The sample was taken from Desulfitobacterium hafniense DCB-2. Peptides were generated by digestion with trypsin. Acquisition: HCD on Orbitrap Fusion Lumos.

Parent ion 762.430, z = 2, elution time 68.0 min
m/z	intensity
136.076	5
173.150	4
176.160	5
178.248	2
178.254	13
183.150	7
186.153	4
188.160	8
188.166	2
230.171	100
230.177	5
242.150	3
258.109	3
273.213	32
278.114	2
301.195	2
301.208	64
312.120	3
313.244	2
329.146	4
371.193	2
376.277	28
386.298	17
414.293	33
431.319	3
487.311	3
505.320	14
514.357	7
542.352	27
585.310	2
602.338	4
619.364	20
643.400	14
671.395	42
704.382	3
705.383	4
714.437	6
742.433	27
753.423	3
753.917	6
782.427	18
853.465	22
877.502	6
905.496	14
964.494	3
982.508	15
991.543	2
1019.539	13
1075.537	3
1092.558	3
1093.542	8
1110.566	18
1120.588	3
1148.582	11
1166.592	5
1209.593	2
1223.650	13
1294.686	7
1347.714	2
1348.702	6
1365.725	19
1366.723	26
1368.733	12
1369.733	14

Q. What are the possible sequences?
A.
1. (+229.16)-AIQEAYNEK(+229.16), probability 99%

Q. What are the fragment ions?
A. 230.171 -> intact tag | 301.208 -> b1 | 671.395 -> b4 | 414.293 -> b2 | 273.213 -> a1 | 376.277 -> y1 | 542.352 -> b3 | 742.433 -> b5 | 853.465 -> y5 | 619.364 -> y3 | 782.427 -> y4 | 1110.566 -> y7 | 386.298 -> a2 | 982.508 -> y6 | 905.496 -> b6 | 643.400 -> a4 | 505.320 -> y2 | 1019.539 -> b7 | 1223.650 -> y8 | 1148.582 -> b8 | 1093.542 -> y7-NH3 | 514.357 -> a3 | 714.437 -> a5 | 753.917 -> parent-NH3(2+) | 877.502 -> a6 | 136.076 -> imm(Y) | 329.146 -> internal QEA | 602.338 -> y3-NH3 | 258.109 -> internal QE | 487.311 -> y2-H2O | 964.494 -> y6-H2O | 242.150 -> internal IQ | 1120.588 -> a8 | 1092.558 -> y7-H2O | 753.423 -> parent-H2O(2+) | 371.193 -> internal IQE | 991.543 -> a7 | 278.114 -> internal YN

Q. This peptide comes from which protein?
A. UvrABC system protein B (uvrB, B8FYX8), residues 570 to 578.